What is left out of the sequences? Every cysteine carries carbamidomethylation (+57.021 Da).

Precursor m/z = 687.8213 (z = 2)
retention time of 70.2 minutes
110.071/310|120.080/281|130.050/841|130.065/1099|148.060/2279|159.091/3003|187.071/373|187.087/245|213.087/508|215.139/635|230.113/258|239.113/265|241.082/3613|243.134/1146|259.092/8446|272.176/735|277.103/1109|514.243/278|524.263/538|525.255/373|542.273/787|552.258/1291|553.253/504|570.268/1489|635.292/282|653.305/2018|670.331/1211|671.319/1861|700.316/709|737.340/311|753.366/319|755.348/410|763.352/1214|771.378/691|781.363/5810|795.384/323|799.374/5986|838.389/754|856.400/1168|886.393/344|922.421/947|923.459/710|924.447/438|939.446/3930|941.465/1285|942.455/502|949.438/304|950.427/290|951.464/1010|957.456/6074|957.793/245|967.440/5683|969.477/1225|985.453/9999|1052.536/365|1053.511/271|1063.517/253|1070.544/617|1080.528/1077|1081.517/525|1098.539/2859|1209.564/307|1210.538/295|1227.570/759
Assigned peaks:
immonium H	110.07
immonium F	120.08
y1-H2O+	130.05
y1+	148.06
immonium W	159.09
b2+	187.07
int. IE-CO	215.14
int. TQ	230.11
int. HT	239.11
int. IE	243.13
y2-H2O+	259.09
y2+	277.10
int. FHTQ	514.24
a5+	542.27
b5-H2O+	552.26
int. HTQW	553.25
b5+	570.27
b6-H2O+	653.31
b6+	671.32
a7+	771.38
b7-H2O+	781.36
b7+	799.37
a8+	957.46
b8-H2O+	967.44
b8+	985.45
a9+	1070.54
b9-H2O+	1080.53
b9-NH3+	1081.52
b9+	1098.54
b10-H2O+	1209.56
b10+	1227.57
Putative IDs:
1. EGVFHTQWIEE: 0.99
Mods: none
Elemental formula: C63H87N15O20
Theoretical neutral mass: 1373.6252 Da
Error: +2.1 ppm
Matched intensity: 72%
Cleavages seen: 7 of 10
Protein: 6-phosphogluconate dehydrogenase, decarboxylating (gnd, Q931R3)
Position in protein: 458-468
Organism: Staphylococcus aureus
Measured neutral mass: 1373.628 Da
Residues the ladder does not order: E1-G2, V3-H5

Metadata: Sample from Staphylococcus aureus. Digest: trypsin. Spectrometer: Orbitrap Fusion Lumos.